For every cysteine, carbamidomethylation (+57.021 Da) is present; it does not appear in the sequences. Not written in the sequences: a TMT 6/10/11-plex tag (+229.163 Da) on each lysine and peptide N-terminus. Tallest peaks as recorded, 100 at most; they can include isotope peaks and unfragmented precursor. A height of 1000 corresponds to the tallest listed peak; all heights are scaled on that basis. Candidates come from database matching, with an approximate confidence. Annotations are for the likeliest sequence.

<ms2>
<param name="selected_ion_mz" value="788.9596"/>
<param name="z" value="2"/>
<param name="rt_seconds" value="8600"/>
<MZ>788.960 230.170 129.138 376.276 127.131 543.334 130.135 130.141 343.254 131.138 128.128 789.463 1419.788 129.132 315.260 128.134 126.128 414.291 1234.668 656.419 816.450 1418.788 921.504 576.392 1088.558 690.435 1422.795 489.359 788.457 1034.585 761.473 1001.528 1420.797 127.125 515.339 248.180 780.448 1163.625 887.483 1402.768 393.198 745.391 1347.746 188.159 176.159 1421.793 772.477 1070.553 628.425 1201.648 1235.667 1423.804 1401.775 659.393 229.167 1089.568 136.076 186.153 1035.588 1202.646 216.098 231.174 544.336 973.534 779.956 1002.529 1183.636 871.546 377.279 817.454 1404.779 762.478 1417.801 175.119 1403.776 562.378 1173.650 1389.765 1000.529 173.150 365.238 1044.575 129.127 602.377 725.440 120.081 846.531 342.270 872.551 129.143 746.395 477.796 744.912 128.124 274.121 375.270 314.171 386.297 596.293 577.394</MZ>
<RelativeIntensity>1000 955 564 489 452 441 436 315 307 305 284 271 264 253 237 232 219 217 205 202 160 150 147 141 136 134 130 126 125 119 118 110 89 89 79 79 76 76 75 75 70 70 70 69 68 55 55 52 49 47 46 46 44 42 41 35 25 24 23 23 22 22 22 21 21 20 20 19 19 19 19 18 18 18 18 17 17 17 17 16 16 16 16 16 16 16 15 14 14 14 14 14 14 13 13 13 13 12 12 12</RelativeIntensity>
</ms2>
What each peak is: y1 = 376.28 | y2 = 489.36 | y3 = 576.39 | y4 = 690.44 | y5 = 761.47 | y6 = 921.50 | y7 = 1034.59 | y8 = 1163.63 | y9 = 1234.67 | b1 = 343.25 | b2 = 414.29 | b3 = 543.33 | b4 = 656.42 | b5 = 816.45 | b6 = 887.48 | b7 = 1001.53 | b8 = 1088.56 | b9 = 1201.65 | b8-18 = 1070.55 | b9-18 = 1183.64 | a1 = 315.26 | a2 = 386.30 | a3 = 515.34 | a4 = 628.43 | a5 = 788.46 | a7 = 973.53 | a9 = 1173.65 | p-18^2+ = 779.96 | p-17^2+ = 780.45 | p^2+ = 788.96 | internal-LC = 274.12 | internal-AEL = 314.17 | cleaved tag = 230.17 | reporter ion = 126.13 | reporter ion = 127.13 | reporter ion = 127.13 | reporter ion = 128.12 | reporter ion = 128.13 | reporter ion = 128.13 | reporter ion = 129.13 | reporter ion = 129.13 | reporter ion = 129.14 | reporter ion = 129.14 | reporter ion = 130.14 | reporter ion = 130.14 | reporter ion = 131.14 | cleaved tag 13C = 231.17 | y1 13C = 377.28 | b3 13C = 544.34 | y3 13C = 577.39 | y5 13C = 762.48 | p^2+ 13C = 789.46 | b5 13C = 817.45 | b7 13C = 1002.53 | y7 13C = 1035.59 | b8 13C = 1089.57 | b9 13C = 1202.65 | y9 13C = 1235.67
Candidate peptides:
  IAELCANSIK, very high
Mods: only the fixed ones | Monoisotopic mass: 1575.9060 Da | Precursor mass error: -0.9 ppm | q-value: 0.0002 | Protein: Desmoplakin (DSP, P15924) | Protein positions: 950-959 | Protein's organism: Homo sapiens | Neutral mass: 1575.905 Da | Residues the ladder does not order: none

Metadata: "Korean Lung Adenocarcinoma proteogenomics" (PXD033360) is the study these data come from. The sample was taken from Homo sapiens. Sample conditions: material: lung tissue; clinical group: never-smoker lung adenocarcinoma without EGFR or ALK alteration; extract: tryptic peptides, high-pH reversed-phase fraction, global proteome; fraction: 10. Protease used: trypsin. Setup: Q Exactive, HCD.